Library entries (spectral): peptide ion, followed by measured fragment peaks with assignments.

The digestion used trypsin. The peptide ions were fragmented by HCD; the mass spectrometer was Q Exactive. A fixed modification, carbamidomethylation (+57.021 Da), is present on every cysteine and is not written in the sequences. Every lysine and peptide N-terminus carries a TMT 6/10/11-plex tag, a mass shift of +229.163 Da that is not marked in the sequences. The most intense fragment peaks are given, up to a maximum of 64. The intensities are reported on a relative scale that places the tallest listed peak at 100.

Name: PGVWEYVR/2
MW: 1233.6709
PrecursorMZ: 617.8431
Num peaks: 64
115.087 3
116.071 6
120.081 15
132.081 4
136.076 43 imm. Y
142.097 4
155.081 8
158.092 12 y1-17
159.091 26 imm. W
170.060 6
173.149 4
175.108 4
175.119 42 y1
176.159 9
186.153 8
188.159 15
230.170 100 cleaved tag
235.144 12
248.180 4
254.149 6
257.160 8 y2-17
263.138 4
274.187 5 y2
298.189 4
301.198 4
301.243 3
315.259 5
316.129 10
329.238 4
343.254 8
376.275 28
384.244 22 b2
386.260 7
420.224 7 y3-17
433.296 5
437.250 17 y3
455.317 18 a3
463.307 10
479.191 7 internal WEY
483.312 38 b3
505.318 3
506.318 4
511.121 4
512.124 12
514.318 11
534.344 4
571.366 4
591.365 7
641.398 11 a4
669.394 17 b4
752.372 5 y5
770.439 9 a5
798.434 35 b5
831.423 8
908.463 8 y7
933.504 6 a6
961.498 7 b6
1005.516 14
1059.526 9
1062.537 7
1076.551 13
1077.550 18
1079.561 7
1080.558 15
Reliability: 99%